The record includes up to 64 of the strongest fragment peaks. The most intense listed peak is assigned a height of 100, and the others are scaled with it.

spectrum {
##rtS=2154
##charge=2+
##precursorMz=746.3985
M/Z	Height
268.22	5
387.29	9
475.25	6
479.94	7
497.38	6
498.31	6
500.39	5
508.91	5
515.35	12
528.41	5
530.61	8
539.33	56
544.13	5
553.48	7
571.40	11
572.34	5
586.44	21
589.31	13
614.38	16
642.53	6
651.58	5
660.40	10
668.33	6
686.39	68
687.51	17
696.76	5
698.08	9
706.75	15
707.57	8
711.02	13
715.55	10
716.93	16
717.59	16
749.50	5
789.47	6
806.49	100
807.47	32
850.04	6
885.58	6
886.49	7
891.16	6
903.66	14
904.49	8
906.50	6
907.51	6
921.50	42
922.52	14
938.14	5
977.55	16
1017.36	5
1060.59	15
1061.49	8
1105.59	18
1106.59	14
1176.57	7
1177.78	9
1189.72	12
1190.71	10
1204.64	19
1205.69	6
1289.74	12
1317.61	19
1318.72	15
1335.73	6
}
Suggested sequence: ATIERDGYAQVLR
How sure: 0.99
PTMs: none
Formula: C64H106N20O21
Calculated monoisotopic mass: 1490.7841 Da
Mass error: -1.1 ppm
Matched intensity: 71%
Cleavages seen: 11 of 12
Annotation: {"387.29": "y3", "515.35": "y4", "586.44": "y5", "749.50": "y6", "806.49": "y7", "921.50": "y8", "539.33": "y9(2+)", "660.40": "y11(2+)", "711.02": "y12(2+)", "571.40": "b5", "686.39": "b6", "906.50": "b8", "977.55": "b9", "1105.59": "b10", "1204.64": "b11", "1317.61": "b12", "497.38": "y4-18", "789.47": "y7-17", "1060.59": "y9-17", "1189.72": "y10-17", "268.22": "b3-18", "668.33": "b6-18", "1176.57": "a11", "1289.74": "a12", "572.34": "b5+i", "687.51": "b6+i", "807.47": "y7+i", "922.52": "y8+i", "1061.49": "y9-17+i", "1106.59": "b10+i", "1190.71": "y10-17+i", "1205.69": "b11+i", "1318.72": "b12+i"}

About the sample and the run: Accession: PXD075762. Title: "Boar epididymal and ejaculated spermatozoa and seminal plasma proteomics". The analysed material came from Sus scrofa domesticus. Cleavage enzyme: trypsin. Instrument: LTQ Orbitrap Velos; fragmentation: CID. Expect fragment mass errors of up to 0.5 m/z.